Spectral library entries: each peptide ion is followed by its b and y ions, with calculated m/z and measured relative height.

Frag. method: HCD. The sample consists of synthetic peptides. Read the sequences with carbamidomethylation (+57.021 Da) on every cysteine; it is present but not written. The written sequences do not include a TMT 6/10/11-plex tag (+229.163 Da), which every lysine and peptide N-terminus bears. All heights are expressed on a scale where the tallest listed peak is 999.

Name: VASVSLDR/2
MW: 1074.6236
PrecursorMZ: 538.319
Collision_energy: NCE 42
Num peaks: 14
175.119 999 y1
290.146 40 y2
329.239 210 b1
400.276 140 b2
403.230 20 y3
487.308 240 b3
490.262 40 y4
586.376 140 b4
589.330 20 y5
673.408 170 b5
676.362 40 y6
747.400 120 y7
786.492 20 b6
901.519 80 b7

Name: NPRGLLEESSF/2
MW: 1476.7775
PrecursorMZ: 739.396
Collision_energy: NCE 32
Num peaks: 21
166.086 350 y1
253.118 390 y2
340.150 80 y3
344.213 500 b1
384.240 50 b5²⁺
440.782 140 b6²⁺
469.193 30 y4
505.303 659 b7²⁺
569.825 999 b8²⁺
597.367 120 b3
598.235 20 y5
613.341 789 b9²⁺
654.388 20 b4
656.857 969 b10²⁺
767.473 70 b5
880.557 110 b6
1009.599 200 b7
1134.579 719 y10
1138.642 260 b8
1225.674 160 b9
1312.706 80 b10

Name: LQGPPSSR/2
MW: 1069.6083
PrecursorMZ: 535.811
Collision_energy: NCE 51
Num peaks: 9
175.119 659 y1
262.151 80 y2
343.254 390 b1
446.236 90 y4
471.313 460 b2
528.334 999 b3
543.289 140 y5
600.310 170 y6
728.369 40 y7

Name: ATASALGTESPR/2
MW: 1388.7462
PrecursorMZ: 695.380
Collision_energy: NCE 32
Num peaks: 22
175.119 260 y1
272.172 260 y2
301.207 899 b1
359.204 999 y3
402.255 460 b2
473.292 360 b3
488.246 90 y4
560.324 250 b4
589.294 70 y5
631.361 440 b5
646.315 260 y6
744.445 440 b6
759.400 160 y7
801.467 220 b7
830.437 150 y8
902.514 200 b8
917.469 340 y9
988.506 300 y10
1031.557 460 b9
1089.553 549 y11
1118.589 310 b10
1215.642 60 b11

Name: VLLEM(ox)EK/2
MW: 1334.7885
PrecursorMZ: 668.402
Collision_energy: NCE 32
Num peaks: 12
329.239 999 b1
376.276 450 y1
442.323 759 b2
505.318 150 y2
555.407 490 b3
652.354 160 y3
684.449 440 b4
781.396 210 y4
831.485 210 b5
894.480 230 y5
960.527 90 b6
1007.564 300 y6

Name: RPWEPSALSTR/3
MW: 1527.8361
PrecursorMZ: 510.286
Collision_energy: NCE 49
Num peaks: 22
175.119 999 y1
193.639 90 b1²⁺
242.166 60 b2²⁺
276.167 140 y2
335.205 110 b3²⁺
363.199 270 y3
386.271 190 b1
399.727 370 b4²⁺
448.253 220 b5²⁺
476.283 220 y4
483.324 50 b2
491.769 529 b6²⁺
527.288 270 b7²⁺
547.320 270 y5
634.352 529 y6
669.403 70 b3
731.405 599 y7
798.446 90 b4
860.447 50 y8
982.531 60 b6
1053.568 50 b7
1143.579 70 y10

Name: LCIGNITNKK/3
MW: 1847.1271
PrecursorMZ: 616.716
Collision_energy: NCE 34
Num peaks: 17
343.254 180 b1
367.270 30 y2²⁺
376.276 150 y1
424.292 60 y3²⁺
474.816 90 y4²⁺
503.285 110 b2
531.358 50 y5²⁺
588.379 80 y6²⁺
616.890 999 y7²⁺
673.432 120 y8²⁺
733.534 10 y2
736.937 70 b9²⁺
753.447 330 y9²⁺
787.433 90 b5
900.517 50 b6
948.624 50 y4
1001.565 20 b7

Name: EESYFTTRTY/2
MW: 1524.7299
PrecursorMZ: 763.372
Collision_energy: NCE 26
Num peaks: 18
182.081 50 y1
283.129 200 y2
359.213 300 b1
439.230 60 y3
488.255 330 b2
540.278 60 y4
575.287 140 b3
622.311 999 b8²⁺
641.325 110 y5
672.835 430 b9²⁺
738.351 290 b4
788.394 90 y6
885.419 260 b5
951.457 60 y7
986.467 170 b6
1038.489 230 y8
1087.515 80 b7
1167.532 210 y9

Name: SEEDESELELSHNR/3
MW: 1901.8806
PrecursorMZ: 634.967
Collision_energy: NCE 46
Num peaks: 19
175.119 290 y1
213.614 90 y3²⁺
257.130 50 y4²⁺
289.162 190 y2
313.672 10 y5²⁺
317.202 180 b1
426.221 160 y3
446.245 360 b2
513.253 370 y4
575.287 350 b3
626.337 290 y5
690.314 999 b4
755.379 200 y6
819.357 320 b5
868.464 80 y7
906.389 160 b6
997.506 20 y8
1035.432 120 b7
1084.538 10 y9

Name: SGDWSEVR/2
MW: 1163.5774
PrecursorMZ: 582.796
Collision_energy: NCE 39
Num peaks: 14
175.119 999 y1
274.187 579 y2
317.202 110 b1
374.224 50 b2
403.230 30 y3
489.251 719 b3
490.262 150 y4
675.330 130 b4
676.341 480 y5
762.362 150 b5
791.368 10 y6
848.390 50 y7
891.405 280 b6
990.473 70 b7

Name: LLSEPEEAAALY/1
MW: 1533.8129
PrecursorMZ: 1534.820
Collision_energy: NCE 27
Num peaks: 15
343.254 50 b1
456.338 120 b2
543.370 90 b3
672.413 659 b4
769.466 30 b5
863.415 140 y8
898.508 140 b6
992.457 20 y9
1027.551 400 b7
1079.489 10 y10
1098.588 450 b8
1169.625 599 b9
1192.573 30 y11
1240.662 829 b10
1353.746 999 b11

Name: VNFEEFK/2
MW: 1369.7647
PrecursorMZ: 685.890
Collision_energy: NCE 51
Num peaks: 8
329.239 999 b1
376.276 380 y1
443.282 959 b2
523.344 180 y2
590.350 200 b3
652.387 40 y3
719.393 150 b4
848.435 30 b5

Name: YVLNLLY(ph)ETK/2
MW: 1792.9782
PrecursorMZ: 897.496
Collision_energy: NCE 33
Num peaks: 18
376.276 719 y1
393.234 809 b1
477.323 500 y2
492.302 999 b2
605.386 609 b3
606.366 350 y3
719.429 589 b4
832.513 460 b5
849.396 320 y4
945.597 340 b6
962.480 430 y5
1075.564 320 y6
1188.627 150 b7
1189.607 569 y7
1302.691 480 y8
1317.669 150 b8
1401.759 140 y9
1418.717 70 b9

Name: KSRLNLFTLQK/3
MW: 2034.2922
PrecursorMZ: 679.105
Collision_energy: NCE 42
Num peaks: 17
294.218 40 b1²⁺
376.276 999 y1
415.784 150 b3²⁺
504.334 480 y2
529.348 190 b5²⁺
585.890 90 b6²⁺
587.428 100 b1
617.418 310 y3
659.424 160 b7²⁺
674.460 80 b2
709.948 210 b8²⁺
718.466 320 y4
766.490 100 b9²⁺
830.519 140 b10²⁺
865.534 210 y5
978.619 40 y6
1092.661 70 y7